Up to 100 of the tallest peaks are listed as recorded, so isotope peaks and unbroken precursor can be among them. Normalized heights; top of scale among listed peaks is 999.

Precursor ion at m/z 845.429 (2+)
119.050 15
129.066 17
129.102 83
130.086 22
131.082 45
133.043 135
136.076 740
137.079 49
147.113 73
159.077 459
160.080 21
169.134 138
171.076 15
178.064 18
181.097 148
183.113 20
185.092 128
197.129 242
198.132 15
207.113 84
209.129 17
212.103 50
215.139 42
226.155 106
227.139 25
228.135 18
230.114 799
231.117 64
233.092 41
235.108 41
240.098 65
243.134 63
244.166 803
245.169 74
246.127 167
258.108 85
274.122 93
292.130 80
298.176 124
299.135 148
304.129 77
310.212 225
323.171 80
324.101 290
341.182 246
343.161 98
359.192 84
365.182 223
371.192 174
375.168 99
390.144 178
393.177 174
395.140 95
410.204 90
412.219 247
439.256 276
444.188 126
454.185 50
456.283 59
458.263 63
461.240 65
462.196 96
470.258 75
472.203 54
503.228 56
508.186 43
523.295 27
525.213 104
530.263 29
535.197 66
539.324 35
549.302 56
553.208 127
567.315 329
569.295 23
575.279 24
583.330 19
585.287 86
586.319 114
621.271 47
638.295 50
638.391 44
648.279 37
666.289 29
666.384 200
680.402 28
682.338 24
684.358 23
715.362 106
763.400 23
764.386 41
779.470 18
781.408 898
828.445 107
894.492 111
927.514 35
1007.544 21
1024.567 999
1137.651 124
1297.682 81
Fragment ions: 147.113 -> y1 +K, 244.166 -> y2 +P, 359.192 -> y3 +D, 458.263 -> y4 +V, 586.319 -> y5 +Q, 715.362 -> y6 +E, 828.445 -> y7 +L, 927.514 -> y8 +V, 1024.567 -> y9 +P, 1137.651 -> y10 +I, 1297.682 -> y11 +C[+57.0215], 159.077 -> b2 +TG, 230.114 -> b3 +A, 393.177 -> b4 +Y, 553.208 -> b5 +C[+57.0215], 666.289 -> b6 +I, 129.102 -> y1-H2O, 130.086 -> y1-NH3, 226.155 -> y2-H2O, 227.139 -> y2-NH3, 341.182 -> y3-H2O, 569.295 -> y5-NH3, 1007.544 -> y9-NH3, 212.103 -> b3-H2O, 375.168 -> b4-H2O, 535.197 -> b5-H2O, 648.279 -> b6-H2O, 131.082 -> a2, 365.182 -> a4, 525.213 -> a5, 638.295 -> a6, 129.066 -> internal GA, 169.134 -> internal PV-CO, 197.129 -> internal PV, 207.113 -> internal AY-CO, 215.139 -> internal LE-CO, 228.135 -> internal QV, 235.108 -> internal AY, 240.098 -> internal EQ-H2O, 243.134 -> internal LE, 246.127 -> internal C[+57.0215]I-CO, 258.108 -> internal EQ, 274.122 -> internal C[+57.0215]I, 292.130 -> internal GAY, 310.212 -> internal IPV, 324.101 -> internal YC[+57.0215], 343.161 -> internal QVD, 371.192 -> internal LEQ, 395.140 -> internal AYC[+57.0215], 439.256 -> internal PVLE, 470.258 -> internal VLEQ, 472.203 -> internal EQVD, 567.315 -> internal PVLEQ, 666.384 -> internal PVLEQV, 133.043 -> imm(C(cam)), 136.076 -> imm(Y), 137.079 -> imm(Y) M+1, 160.080 -> b2 M+1, 198.132 -> internal PV M+1, 231.117 -> b3 M+1, 245.169 -> y2 M+1
Call: TGAYC[+57.0215]IPVLEQVDPK
Estimated confidence: secure, 99%
PTMs: carbamidomethylation on C5
Formula: C75H120N18O24S
Monoisotopic mass: 1688.8444 Da
Bonds covered: 13 of 14
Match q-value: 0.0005
Neutral mass: 1688.843 Da
Order not shown by the fragments: T1-G2

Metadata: Species in the dataset: Spodoptera frugiperda and Trichoplusia ni. Experimental condition: strain: Sf21; material: cells; extract: tryptic peptides, high pH reversed-phase prefractionated; method: MaxQuant Andromeda peak list, HCD FTMS. The protease used was trypsin. Note that fragments of known charge are reported as if singly charged.